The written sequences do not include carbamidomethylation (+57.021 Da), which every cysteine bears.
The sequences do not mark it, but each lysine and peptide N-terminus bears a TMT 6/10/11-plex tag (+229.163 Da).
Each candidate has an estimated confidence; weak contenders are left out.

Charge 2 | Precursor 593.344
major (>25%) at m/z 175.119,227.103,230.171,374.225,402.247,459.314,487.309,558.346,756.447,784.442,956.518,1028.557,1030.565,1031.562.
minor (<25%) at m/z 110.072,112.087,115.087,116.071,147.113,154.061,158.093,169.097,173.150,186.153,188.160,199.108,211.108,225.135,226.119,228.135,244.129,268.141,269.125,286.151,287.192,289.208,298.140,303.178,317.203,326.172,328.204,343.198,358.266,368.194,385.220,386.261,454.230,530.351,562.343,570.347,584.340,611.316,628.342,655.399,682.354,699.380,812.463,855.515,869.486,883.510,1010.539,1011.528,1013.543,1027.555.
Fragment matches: 175.12 = y1 +R | 303.18 = y2 +Q | 402.25 = y3 +V | 628.34 = y5 +PE | 699.38 = y6 +A | 812.46 = y7 +I | 869.49 = y8 +G | 317.20 = b1 +S | 374.23 = b2 +G | 487.31 = b3 +I | 558.35 = b4 +A | 655.40 = b5 +P | 784.44 = b6 +E | 883.51 = b7 +V | 158.09 = y1-NH3 | 286.15 = y2-NH3 | 385.22 = y3-NH3 | 611.32 = y5-NH3 | 682.35 = y6-NH3 | 289.21 = a1 | 459.31 = a3 | 530.35 = a4 | 756.45 = a6 | 855.52 = a7 | 584.34 = parent-H2O²⁺ | 169.10 = internal AP | 199.11 = internal PE-CO | 227.10 = internal PE | 228.14 = internal VQ | 298.14 = internal APE | 326.17 = internal PEV | 454.23 = internal PEVQ | 112.09 = imm. R-NH3 | 230.17 = whole tag
Sequences that fit:
* SGIAPEVQR (very strong)
PTMs: only the fixed ones | Monoisotopic mass: 1184.6716 Da | Backbone bonds with an ion: 8 of 8 | From protein: Transcription factor (stwl, Q24156) | Position in protein: 703-711 | Organism: Drosophila melanogaster | Order not fixed by the main ion series: none

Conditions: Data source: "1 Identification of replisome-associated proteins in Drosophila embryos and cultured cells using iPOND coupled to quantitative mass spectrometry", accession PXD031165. The biological source of the sample is Drosophila melanogaster. Recorded for this sample: extract: iPOND streptavidin pull-down of EdU-labelled nascent chromatin; multiplexed conditions: EdU pulse and thymidine chase replicates. Enzymatic digestion was performed using trypsin. These are HCD spectra.